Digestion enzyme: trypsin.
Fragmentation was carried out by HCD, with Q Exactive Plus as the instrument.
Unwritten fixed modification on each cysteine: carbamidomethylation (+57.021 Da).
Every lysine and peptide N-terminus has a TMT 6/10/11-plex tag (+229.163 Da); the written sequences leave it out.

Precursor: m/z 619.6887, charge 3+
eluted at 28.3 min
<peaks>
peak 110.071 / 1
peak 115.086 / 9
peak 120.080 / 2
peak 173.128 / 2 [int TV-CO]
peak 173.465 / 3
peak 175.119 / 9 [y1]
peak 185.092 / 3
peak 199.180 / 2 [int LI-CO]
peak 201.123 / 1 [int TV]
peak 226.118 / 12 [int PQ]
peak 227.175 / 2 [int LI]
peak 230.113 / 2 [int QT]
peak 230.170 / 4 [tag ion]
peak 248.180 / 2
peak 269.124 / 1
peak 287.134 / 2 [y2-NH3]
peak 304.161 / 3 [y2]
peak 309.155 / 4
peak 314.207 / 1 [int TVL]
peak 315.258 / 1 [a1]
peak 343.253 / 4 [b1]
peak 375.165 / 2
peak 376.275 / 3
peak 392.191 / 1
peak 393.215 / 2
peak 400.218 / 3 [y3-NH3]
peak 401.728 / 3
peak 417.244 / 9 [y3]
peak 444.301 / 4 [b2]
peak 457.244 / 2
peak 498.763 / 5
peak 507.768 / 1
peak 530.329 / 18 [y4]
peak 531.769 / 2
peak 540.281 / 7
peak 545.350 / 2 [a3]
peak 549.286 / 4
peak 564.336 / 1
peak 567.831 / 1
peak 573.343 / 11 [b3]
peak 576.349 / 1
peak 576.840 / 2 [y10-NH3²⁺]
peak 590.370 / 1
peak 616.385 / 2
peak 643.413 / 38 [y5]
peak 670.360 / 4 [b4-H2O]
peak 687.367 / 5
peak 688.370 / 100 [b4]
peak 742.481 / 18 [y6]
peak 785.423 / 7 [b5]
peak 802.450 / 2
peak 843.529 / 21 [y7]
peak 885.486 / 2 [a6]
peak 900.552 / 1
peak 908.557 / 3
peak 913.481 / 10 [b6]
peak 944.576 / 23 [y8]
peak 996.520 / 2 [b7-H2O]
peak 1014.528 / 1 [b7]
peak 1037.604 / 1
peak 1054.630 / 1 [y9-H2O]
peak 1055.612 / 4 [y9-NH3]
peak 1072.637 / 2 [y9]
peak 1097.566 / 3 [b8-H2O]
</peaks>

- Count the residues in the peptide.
  A total of 14 residues.

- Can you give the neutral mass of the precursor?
  From (m/z − 1.00728) × 3 we get 1856.044 Da.

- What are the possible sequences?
  LTEDPQTTVLILER (0.99)

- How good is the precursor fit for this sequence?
  Compared with the calculated m/z (619.6892), the error amounts to -0.8 ppm.